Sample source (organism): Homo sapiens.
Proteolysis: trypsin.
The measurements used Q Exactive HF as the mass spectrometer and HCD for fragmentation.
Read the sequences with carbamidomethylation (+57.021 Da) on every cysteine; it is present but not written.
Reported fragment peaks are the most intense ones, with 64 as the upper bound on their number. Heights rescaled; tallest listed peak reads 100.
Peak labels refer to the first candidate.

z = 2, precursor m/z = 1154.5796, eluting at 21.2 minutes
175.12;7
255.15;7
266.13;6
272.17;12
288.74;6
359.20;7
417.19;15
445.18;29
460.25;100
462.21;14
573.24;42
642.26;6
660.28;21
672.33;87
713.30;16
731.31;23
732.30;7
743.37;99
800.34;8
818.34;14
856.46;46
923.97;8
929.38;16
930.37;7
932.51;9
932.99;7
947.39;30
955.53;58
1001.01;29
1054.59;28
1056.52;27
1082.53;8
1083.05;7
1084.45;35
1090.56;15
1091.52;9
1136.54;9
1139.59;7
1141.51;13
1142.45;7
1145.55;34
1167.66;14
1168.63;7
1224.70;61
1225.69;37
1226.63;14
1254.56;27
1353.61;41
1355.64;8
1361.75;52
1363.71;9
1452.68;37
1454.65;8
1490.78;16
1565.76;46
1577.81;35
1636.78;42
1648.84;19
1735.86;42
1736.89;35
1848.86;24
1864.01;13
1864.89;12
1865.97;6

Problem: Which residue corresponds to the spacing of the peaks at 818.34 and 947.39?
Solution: The difference is 129.05, which corresponds to glutamate (E), residue mass 129.04.

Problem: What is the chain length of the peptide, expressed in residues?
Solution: Number of residues: 22.

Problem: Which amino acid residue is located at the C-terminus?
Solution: It is arginine (R).

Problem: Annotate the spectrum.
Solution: 175.12 = y1, 272.17 = y2, 359.20 = y3, 460.25 = y4, 672.33 = y6, 743.37 = y7, 856.46 = y8, 955.53 = y9, 1054.59 = y10, 1167.66 = y11, 1224.70 = y12, 1361.75 = y13, 1490.78 = y14, 1577.81 = y15, 1648.84 = y16, 1735.86 = y17, 1001.01 = y19++, 1082.53 = y20++, 445.18 = b4, 573.24 = b5, 660.28 = b6, 731.31 = b7, 818.34 = b8, 947.39 = b9, 1084.45 = b10, 1254.56 = b12, 1353.61 = b13, 1452.68 = b14, 1565.76 = b15, 1636.78 = b16, 1848.86 = b18, 255.15 = y2-NH3, 923.97 = y18-NH3++, 642.26 = b6-H2O, 713.30 = b7-H2O, 800.34 = b8-H2O, 929.38 = b9-H2O, 930.37 = b9-NH3, 417.19 = a4, 1145.55 = prec-H2O++, 266.13 = int HQ

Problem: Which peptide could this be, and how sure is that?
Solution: SGYHQSASEHGLVVIAPDTSPR
P(correct): 99%